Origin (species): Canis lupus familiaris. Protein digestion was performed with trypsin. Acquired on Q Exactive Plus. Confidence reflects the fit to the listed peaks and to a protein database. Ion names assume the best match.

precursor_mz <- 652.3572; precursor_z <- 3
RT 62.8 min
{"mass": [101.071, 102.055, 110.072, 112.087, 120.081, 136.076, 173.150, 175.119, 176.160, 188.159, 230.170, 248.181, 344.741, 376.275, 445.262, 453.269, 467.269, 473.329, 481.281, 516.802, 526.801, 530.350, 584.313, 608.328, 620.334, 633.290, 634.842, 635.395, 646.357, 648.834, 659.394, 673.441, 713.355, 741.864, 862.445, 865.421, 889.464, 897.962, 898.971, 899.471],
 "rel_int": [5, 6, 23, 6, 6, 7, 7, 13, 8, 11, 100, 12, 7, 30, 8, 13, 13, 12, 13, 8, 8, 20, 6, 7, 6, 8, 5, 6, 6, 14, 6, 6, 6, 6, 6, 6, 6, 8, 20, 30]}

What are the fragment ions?
y1	376.28
y2	473.33
y3	530.35
y4	659.39
b4++	467.27
b6++	584.31
b7++	648.83
b8++	713.36
b9++	741.86
prec-H2O+++	646.36
imm(E)	102.06
imm(F)	120.08
tag ion	230.17

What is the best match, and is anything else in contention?
[+229.1629]-K[+229.1629]EGC[+57.0215]FSEEGPK[+229.1629]
Estimated confidence: 99%
Other candidates: none

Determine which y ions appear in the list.
y1, y2, y3 and y4.